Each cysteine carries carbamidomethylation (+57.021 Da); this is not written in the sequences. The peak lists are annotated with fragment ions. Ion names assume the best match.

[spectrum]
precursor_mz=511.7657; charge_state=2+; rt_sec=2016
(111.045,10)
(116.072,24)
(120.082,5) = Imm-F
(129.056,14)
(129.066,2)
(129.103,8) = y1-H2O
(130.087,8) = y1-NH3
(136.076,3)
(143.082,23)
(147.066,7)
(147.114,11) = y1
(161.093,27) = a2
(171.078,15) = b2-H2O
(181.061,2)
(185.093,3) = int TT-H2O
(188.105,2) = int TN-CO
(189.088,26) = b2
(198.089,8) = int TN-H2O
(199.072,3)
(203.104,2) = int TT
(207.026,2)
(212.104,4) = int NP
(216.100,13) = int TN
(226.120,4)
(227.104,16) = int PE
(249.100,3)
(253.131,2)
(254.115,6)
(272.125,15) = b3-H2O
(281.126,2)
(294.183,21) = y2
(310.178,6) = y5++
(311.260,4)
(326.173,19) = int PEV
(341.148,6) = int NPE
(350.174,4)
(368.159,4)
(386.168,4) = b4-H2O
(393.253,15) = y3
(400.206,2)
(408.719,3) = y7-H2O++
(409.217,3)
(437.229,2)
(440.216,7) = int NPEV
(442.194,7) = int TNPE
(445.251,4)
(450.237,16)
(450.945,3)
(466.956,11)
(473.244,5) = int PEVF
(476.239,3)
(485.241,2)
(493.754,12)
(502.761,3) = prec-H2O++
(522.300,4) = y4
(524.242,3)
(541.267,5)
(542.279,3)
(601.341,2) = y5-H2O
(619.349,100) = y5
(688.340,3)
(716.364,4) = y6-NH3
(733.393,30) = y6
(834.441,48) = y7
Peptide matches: {"STTNPEVFK": "99%"}
PTMs: none | Calculated monoisotopic mass: 1021.5080 Da | Mass error: +8.6 ppm | Bonds covered: 7 of 8 | Protein match: CUB domain-containing protein 1 (CDCP1, Q9H5V8) | Residues: 288-296 | Measured neutral mass: 1021.517 Da | Order not shown by the fragments: S1-T2

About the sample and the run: Organism of origin: Homo sapiens. Fragmentation mode: HCD.